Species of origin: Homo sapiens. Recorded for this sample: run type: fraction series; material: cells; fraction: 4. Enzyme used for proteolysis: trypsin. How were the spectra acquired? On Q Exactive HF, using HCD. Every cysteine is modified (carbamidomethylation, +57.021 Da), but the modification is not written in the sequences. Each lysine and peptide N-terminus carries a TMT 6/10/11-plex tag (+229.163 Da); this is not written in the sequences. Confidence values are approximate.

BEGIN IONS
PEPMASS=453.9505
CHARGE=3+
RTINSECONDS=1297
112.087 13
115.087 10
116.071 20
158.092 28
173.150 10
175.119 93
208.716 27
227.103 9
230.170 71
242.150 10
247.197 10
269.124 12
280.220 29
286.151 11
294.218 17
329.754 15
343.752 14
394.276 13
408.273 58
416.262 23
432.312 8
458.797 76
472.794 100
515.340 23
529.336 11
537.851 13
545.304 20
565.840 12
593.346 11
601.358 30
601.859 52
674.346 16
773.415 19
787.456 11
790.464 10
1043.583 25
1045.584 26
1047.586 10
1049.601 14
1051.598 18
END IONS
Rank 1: KVEELQR
Confidence in the match: 99%
Formula: C54[13C]8H108N14[15N]2O17; Calculated mass: 1358.8287 Da; Mass error: +0.7 ppm; Cleavages seen: 6 of 6; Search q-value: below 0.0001; Order not shown by the fragments: none
Annotation: 175.119 (y1) | 416.262 (y3) | 545.304 (y4) | 674.346 (y5) | 773.415 (y6) | 294.218 (b1++) | 343.752 (b2++) | 408.273 (b3++) | 472.794 (b4++) | 529.336 (b5++) | 158.092 (y1-NH3) | 286.151 (y2-NH3) | 242.150 (int. LQ) | 112.087 (imm(R-NH3)) | 230.170 (intact tag)